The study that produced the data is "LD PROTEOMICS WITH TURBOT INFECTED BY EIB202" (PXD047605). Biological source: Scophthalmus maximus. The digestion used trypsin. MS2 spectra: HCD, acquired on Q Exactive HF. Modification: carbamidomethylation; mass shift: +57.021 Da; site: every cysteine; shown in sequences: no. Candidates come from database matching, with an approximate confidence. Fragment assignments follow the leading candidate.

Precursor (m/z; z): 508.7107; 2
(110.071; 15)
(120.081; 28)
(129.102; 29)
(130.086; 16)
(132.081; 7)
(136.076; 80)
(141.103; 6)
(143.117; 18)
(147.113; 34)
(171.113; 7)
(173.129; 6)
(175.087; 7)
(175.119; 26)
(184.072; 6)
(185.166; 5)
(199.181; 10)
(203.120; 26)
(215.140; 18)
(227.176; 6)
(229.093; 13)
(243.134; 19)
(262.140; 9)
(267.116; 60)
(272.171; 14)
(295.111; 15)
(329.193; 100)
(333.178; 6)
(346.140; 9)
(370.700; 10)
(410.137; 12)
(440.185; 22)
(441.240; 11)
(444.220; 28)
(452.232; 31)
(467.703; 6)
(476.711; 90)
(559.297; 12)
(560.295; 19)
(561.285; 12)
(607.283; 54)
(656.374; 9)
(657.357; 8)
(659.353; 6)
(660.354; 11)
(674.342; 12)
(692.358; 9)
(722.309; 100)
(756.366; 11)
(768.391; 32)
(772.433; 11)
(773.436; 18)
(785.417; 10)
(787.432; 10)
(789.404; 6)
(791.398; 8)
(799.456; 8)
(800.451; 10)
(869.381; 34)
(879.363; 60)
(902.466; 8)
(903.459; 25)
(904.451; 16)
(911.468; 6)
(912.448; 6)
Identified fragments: y1 +R = 175.12, y2 +P = 272.17, y3 +G = 329.19, y4 +N[+0.9840] = 444.22, y5 +Y = 607.28, y6 +D = 722.31, y7 +F = 869.38, b2 +M[+15.9949]F = 295.11, b3 +D = 410.14, b3-64 = 346.14, a2 = 267.12, prec-64^2 = 476.71, immonium F = 120.08, immonium Y = 136.08
Assignment: M[+15.9949]FDYN[+0.9840]GPR, 99%
PTMs: oxidation on M1 and deamidation on N5; Chemical formula: C44H61N11O15S; Calculated monoisotopic mass: 1015.4069 Da; Error: -0.1 ppm; Share of listed intensity explained: 49%; Cleavages seen: 7 of 7; Precursor neutral mass: 1015.407 Da